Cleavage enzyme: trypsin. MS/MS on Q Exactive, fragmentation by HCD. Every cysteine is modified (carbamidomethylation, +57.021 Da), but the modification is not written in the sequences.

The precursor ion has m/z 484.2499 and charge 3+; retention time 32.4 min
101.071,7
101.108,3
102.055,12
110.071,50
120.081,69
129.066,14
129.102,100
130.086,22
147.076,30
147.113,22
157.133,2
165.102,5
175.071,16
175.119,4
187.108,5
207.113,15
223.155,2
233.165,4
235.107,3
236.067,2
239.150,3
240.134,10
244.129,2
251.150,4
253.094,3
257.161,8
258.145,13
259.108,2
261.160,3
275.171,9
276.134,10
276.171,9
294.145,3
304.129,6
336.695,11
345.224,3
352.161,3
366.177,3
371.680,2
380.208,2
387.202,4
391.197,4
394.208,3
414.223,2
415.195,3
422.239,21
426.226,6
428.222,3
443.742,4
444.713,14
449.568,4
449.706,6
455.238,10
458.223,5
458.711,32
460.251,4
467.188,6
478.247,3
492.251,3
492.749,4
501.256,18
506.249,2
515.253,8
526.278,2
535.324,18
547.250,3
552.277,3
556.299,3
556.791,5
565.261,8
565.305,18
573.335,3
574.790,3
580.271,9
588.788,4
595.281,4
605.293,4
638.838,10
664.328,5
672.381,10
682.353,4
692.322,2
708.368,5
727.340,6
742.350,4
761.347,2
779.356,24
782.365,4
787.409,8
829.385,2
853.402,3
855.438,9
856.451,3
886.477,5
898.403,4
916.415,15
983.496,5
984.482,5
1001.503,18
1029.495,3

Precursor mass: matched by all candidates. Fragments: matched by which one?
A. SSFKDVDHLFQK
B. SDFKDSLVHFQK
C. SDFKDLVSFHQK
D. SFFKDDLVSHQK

Option A. Matches (b and y ions) = 24 for A, 7 for B, 4 for C and 6 for D.

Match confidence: 99%
Fragment matches:
101.071 imm Q
101.108 imm K
110.071 imm H
120.081 imm F
129.102 y1-18
130.086 y1-17
147.076 a2
147.113 y1
175.071 b2
207.113 int SF-28
223.155 int HL-28
233.165 int LF-28
235.107 int SF
244.129 int KD
251.150 int HL
253.094 int DH
257.161 y2-18
258.145 y2-17
261.160 int LF
275.171 y2
276.134 int FQ
276.171 int FK
294.145 a3
304.129 b3-18
336.695 y5^2+
352.161 int VDH
366.177 int DHL
391.197 int FKD
394.208 y6^2+
422.239 y3
426.226 y10^3+
443.742 y7^2+
449.706 b8-18^2+
455.238 y11^3+
458.223 int KDVD
458.711 b8^2+
467.188 int DVDH
478.247 prec-18^3+
492.251 y8-18^2+
501.256 y8^2+
506.249 b9-18^2+
515.253 b9^2+
526.278 int HLFQ
535.324 y4
547.250 b5-18
556.299 y9-18^2+
556.791 y9-17^2+
565.261 b5
565.305 y9^2+
580.271 b10-17^2+
588.788 b10^2+
638.838 y10^2+
664.328 b6
672.381 y5
682.353 y11^2+
761.347 b7-18
779.356 b7
787.409 y6
886.477 y7
898.403 b8-18
916.415 b8
983.496 y8-18
984.482 y8-17
1001.503 y8
1029.495 b9